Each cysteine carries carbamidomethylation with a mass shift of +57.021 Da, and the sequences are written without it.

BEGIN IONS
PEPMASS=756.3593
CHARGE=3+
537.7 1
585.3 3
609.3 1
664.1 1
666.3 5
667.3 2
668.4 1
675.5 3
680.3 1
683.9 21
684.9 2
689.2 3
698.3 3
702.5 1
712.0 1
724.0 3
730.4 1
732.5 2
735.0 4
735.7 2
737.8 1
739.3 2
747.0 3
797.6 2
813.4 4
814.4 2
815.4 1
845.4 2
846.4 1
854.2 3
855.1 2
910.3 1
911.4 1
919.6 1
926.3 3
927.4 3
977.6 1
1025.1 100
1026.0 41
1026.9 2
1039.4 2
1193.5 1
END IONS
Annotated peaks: {"y7": 739.3, "y13^2": 675.5, "y16^2": 854.2, "y19^3": 689.2, "y13-H2O^2": 666.3}
Best hit: AMPNM(ox)LMLRPADGNETAGAYK
ID confidence: 0.60
Also possible: AM(ox)PNMLMLRPADGNETAGAYK (0.25)
Positional isomers that this scan does not fully resolve.
Measured neutral mass: 2266.056 Da

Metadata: organism=Ceratopteris richardii. The sample: run type: fraction series; material: frond extract; extract: native extract, size exclusion chromatography. The protease here was trypsin. Run on Orbitrap Fusion. Fragment tolerance: 0.5 m/z.